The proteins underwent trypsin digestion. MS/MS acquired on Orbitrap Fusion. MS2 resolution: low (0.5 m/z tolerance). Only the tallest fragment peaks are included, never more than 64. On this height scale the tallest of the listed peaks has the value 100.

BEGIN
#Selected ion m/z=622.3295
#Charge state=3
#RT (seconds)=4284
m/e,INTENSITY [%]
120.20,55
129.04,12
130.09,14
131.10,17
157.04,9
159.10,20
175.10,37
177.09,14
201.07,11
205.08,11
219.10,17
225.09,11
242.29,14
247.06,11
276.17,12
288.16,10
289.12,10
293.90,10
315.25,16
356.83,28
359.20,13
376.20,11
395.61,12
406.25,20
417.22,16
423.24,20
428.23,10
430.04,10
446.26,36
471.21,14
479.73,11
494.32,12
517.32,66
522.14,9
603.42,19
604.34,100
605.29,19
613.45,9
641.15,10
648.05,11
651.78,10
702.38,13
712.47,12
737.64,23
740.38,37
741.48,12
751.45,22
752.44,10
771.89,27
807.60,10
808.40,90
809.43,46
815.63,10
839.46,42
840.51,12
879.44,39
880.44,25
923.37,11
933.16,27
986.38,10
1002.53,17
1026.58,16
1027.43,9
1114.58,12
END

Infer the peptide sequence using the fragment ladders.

Precursor neutral mass is 1863.967 Da (m/z 622.3295, charge state 3+).

The y ions, taken from the C-terminus, build up from water plus a proton (19.018):
y1 175.10: +156.08 = R
y2 288.16: +113.06 = L/I
y3 359.20: +71.04 = A
y4 446.26: +87.06 = S
y5 517.32: +71.06 = A
y6 604.34: +87.02 = S
y7 751.45: +147.11 = F
y8 808.40: +56.95 = G
y9 879.44: +71.04 = A
y10 1026.58: +147.14 = F
Gap from the last y ion to MH+: 838.39 = unidentified residues

b series | from N-terminus | start H+ (1.007):
b 417.22: +416.21 = unidentified residues
b 740.38: +323.16 = a mass that would fit C(+57.02) + Y, or H + W
b 839.46: +99.08 = V
b 1114.58: +275.12 = a mass that would fit C(+57.02) + D, or F + K/Q, or K/Q + M(+15.99)

These singly charged ions give only part of the sequence: (416.21 Da)(323.16 Da)VFAGFSASALR. I and L are not distinguished.

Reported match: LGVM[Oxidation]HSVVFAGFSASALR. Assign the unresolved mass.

LGVM[Oxidation] weighs 416.209, for the gap of 416.21.
HSV weighs 323.159, for the gap of 323.16.
The whole peptide comes to 1863.967 Da, against 1863.967 measured.

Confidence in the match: high, 99%
Fragment assignments:
120.20: F immonium
175.10: y1
288.16: y2
359.20: y3
376.20: y7(2+)
417.22: b4
428.23: y4-18
446.26: y4
517.32: y5
604.34: y6
605.29: y6+i
740.38: b7
741.48: b7+i
751.45: y7
752.44: y7+i
808.40: y8
809.43: y8+i
839.46: b8
840.51: b8+i
879.44: y9
880.44: y9+i
1026.58: y10
1027.43: y10+i
1114.58: b11